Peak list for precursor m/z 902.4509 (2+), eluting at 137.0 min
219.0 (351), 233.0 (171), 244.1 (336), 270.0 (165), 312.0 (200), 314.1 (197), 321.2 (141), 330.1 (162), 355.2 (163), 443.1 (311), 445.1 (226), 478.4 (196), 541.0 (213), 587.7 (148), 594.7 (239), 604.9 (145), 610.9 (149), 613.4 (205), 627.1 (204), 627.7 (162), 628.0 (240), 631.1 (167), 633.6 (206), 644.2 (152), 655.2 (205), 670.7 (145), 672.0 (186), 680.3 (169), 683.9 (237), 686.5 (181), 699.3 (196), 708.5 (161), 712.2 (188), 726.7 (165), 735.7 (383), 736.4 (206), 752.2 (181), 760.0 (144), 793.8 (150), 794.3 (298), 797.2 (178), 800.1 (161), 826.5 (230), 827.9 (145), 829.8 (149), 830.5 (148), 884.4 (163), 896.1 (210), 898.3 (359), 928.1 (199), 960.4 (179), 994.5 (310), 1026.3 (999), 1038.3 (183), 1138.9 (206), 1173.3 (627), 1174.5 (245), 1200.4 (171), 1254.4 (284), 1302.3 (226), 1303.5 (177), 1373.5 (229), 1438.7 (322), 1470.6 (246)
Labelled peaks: b2 (219.0) | y2 (244.1) | y3-NH3 (314.1) | b4-H2O (445.1) | y11 2+ (628.0) | y7 (794.3) | y9 (994.5) | y11 (1254.4) | y13 (1438.7)
Likeliest peptide: AFFPSPYSLSQFTSPK 90%
Calculated mass: 1802.8879 Da
Precursor mass error: -0.4 ppm
Cleavages seen: 6 of 15
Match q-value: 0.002
Species: Cupriavidus necator

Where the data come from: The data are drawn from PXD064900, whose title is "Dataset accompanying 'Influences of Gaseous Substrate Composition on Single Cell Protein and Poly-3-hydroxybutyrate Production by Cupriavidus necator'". Organism of origin: Cupriavidus necator H16. Sample details: strain: H16 (ATCC 17699); material: cell pellet; medium: defined minimal medium DSM 55 modified. Digestion enzyme: trypsin. MS instrument: Orbitrap Fusion Lumos. Fragment m/z values are accurate only to about 0.5.